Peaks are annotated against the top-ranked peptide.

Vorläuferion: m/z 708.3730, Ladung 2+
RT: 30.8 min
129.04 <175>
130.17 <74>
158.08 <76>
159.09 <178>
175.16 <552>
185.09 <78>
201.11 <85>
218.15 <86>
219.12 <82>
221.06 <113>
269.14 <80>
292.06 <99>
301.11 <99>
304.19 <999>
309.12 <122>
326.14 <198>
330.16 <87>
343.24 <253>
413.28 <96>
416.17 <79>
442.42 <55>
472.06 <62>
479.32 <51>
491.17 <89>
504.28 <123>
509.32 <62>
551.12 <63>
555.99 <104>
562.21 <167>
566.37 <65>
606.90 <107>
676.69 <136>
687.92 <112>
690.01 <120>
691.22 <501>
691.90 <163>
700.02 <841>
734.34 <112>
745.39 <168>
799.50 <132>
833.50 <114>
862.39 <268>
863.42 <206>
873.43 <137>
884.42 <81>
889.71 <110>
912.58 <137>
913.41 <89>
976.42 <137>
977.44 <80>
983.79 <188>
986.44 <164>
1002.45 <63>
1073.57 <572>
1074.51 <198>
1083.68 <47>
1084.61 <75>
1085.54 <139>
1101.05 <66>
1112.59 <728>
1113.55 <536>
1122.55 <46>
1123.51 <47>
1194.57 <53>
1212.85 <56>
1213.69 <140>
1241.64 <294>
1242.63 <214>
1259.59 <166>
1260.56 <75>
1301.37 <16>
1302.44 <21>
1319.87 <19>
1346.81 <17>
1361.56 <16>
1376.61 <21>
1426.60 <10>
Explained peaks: 175.16 = y1 +R | 304.19 = y2 +E | 504.28 = y4 +AE | 309.12 = y5++ +L | 745.39 = y6 +Q | 873.43 = y7 +Q | 986.44 = y8 +L | 1073.57 = y9 +S | 343.24 = b2 +WR | 799.50 = b6 | 912.58 = b7 +L | 1112.59 = b9 +AE | 1241.64 = b10 +E | 158.08 = y1-NH3 | 416.17 = y3-NH3 | 326.14 = b2-NH3 | 413.28 = b3-NH3 | 1084.61 = a9 | 1213.69 = a10 | 913.41 = b7 M+1 | 1074.51 = y9 M+1 | 1113.55 = b9 M+1 | 1242.63 = b10 M+1
Putative peptide: WRSLQQLAEER
Match probability: 0.99
Competing matches: -
Modifications: none
Share of listed intensity explained: 50%
Cleavages seen: 8 of 10
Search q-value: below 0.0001
From protein: Spectrin alpha chain, non-erythrocytic 1 (Sptan1, P16546)
Position in protein: 1215-1225
Organism: Mus musculus
Precursor neutral mass: 1414.731 Da
Residues the ladder does not order: W1-R2, A8-E9

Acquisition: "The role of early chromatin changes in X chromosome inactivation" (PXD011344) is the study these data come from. Sample species: Mus musculus. Recorded for this sample: strain: TX1072 female embryonic stem cell line or derived clone; material: embryonic stem cell nuclear extract; extract: anti-FLAG immunoprecipitation, on-bead digest. Digest: trypsin. Spectra were acquired by HCD fragmentation; the instrument was Orbitrap Fusion. Fragment m/z values are accurate only to about 0.5.